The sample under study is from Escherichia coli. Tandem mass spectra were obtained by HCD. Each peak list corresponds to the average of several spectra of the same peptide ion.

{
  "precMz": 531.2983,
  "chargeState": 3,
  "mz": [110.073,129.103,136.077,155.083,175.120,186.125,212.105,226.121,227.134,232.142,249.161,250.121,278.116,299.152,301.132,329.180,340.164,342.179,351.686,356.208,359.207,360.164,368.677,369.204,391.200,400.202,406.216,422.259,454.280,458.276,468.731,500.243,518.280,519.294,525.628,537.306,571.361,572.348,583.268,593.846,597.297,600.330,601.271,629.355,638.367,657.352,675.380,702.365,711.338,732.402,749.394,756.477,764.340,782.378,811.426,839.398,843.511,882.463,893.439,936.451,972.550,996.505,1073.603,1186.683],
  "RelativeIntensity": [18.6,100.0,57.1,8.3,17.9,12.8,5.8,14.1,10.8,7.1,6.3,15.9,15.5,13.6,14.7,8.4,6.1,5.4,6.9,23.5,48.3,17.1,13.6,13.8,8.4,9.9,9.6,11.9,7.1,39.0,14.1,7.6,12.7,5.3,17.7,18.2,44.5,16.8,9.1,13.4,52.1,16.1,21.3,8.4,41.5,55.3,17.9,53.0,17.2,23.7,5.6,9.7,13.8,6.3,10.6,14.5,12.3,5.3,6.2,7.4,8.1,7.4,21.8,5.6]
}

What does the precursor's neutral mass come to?
1590.873 Da [(m/z − 1.00728) × 3].

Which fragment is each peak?
175.12: y1, 359.21: y3, 458.28: y4, 571.36: y5, 756.48: y7, 843.51: y8, 422.26: y8^2+, 972.55: y9, 1073.60: y10, 537.31: y10^2+, 1186.68: y11, 593.85: y11^2+, 675.38: y12^2+, 732.40: y13^2+, 406.22: b3, 519.29: b4, 749.39: b6, 893.44: b8, 342.18: y3-NH3, 226.12: b2-NH3, 525.63: prec-NH3^3+, 186.13: GK internal, 250.12: NY-CO internal, 278.12: NY internal, 391.20: NYI internal, 136.08: imm. Y

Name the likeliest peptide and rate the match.
1. KNYITESGKIVPSR - 0.99

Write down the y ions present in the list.
y1, y3, y4, y5, y7, y8, y9, y10, y11, y12 and y13.

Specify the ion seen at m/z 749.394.
The ion b6 gives the peak at m/z 749.394; it corresponds to the first 6 residues (KNYITE), charge 1+.

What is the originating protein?
Small ribosomal subunit protein bS18 (rpsR, P0A7T7), residues 30 to 43.

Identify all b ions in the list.
b3, b4, b6 and b8.